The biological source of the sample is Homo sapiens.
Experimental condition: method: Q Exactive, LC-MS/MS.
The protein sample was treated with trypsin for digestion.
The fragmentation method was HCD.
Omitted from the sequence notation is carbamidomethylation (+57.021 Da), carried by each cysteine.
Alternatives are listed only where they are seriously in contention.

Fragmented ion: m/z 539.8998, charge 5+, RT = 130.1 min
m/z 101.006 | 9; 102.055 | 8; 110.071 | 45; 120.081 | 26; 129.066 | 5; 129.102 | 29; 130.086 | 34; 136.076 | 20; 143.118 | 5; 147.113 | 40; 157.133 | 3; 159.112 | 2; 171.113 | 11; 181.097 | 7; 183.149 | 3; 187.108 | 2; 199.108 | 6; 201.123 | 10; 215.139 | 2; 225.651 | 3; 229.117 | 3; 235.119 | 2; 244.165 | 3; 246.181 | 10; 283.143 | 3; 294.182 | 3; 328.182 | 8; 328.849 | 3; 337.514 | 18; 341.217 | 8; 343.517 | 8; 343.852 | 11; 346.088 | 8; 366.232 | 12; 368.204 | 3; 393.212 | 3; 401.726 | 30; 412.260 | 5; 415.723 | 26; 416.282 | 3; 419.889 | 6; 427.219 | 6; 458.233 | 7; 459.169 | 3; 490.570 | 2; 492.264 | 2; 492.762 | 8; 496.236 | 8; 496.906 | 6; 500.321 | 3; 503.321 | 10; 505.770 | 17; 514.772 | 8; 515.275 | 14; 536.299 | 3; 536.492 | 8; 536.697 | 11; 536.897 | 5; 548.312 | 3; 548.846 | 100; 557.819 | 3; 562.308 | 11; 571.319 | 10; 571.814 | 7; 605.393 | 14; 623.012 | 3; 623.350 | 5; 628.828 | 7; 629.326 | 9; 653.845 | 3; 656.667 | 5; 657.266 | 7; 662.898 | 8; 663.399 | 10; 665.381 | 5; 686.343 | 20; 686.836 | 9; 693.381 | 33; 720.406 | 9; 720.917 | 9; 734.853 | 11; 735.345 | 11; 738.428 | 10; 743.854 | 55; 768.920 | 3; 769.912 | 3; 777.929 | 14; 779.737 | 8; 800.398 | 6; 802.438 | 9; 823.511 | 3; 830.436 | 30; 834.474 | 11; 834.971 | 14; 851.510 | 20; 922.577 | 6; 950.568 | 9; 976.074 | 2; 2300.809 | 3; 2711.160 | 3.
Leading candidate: HRALSQHPTLN(deam)DDLPNRIISGLVK - near certain, 99%
PTMs: deamidation on N11 | Calculated monoisotopic mass: 2694.4565 Da | Error: +2.2 ppm | Matched intensity: 69% | Protein: Flavin-containing monooxygenase 5 (FMO5, P49326) | Organism: Homo sapiens | Observed mass: 2694.463 Da | Order taken from the database: H1-Q6, P8-T9, N16-I19
Peak identities: y1 = 147.113, y2 = 246.181, y4 = 416.282, y5 = 503.321, y9²⁺ = 500.321, y10²⁺ = 548.846, y10³⁺ = 366.232, y11²⁺ = 605.393, y12²⁺ = 662.898, y13²⁺ = 720.406, y14²⁺ = 777.929, y15²⁺ = 834.474, b6 = 693.381, b7 = 830.436, b7²⁺ = 415.723, b9²⁺ = 514.772, b9³⁺ = 343.517, b10²⁺ = 571.319, b11²⁺ = 628.828, b12²⁺ = 686.343, b13²⁺ = 743.854, b13³⁺ = 496.236, b14²⁺ = 800.398, b21³⁺ = 779.737, y1-H2O = 129.102, y1-NH3 = 130.086, y14-H2O²⁺ = 768.920, b9-H2O²⁺ = 505.770, b10-H2O²⁺ = 562.308, b13-H2O²⁺ = 734.853, b13-NH3²⁺ = 735.345, a6 = 665.381, a7 = 802.438, prec-H2O⁵⁺ = 536.299, prec-NH3⁵⁺ = 536.492, int(GL-CO) = 143.118, int(GL) = 171.113, int(PT-H2O) = 181.097, int(PT) = 199.108, int(LS) = 201.123, int(TL) = 215.139, int(LN(deam)) = 229.117, int(HP) = 235.119, int(N(deam)DD) = 346.088, int(PNR) = 368.204, int(PTLN(deam)) = 427.219, int(LN(deam)DD) = 459.169, immonium H = 110.071, prec-NH3⁵⁺ 13C = 536.697, prec-NH3⁵⁺ 13C2 = 536.897, b11²⁺ 13C = 629.326, y12²⁺ 13C = 663.399, y15²⁺ 13C = 834.971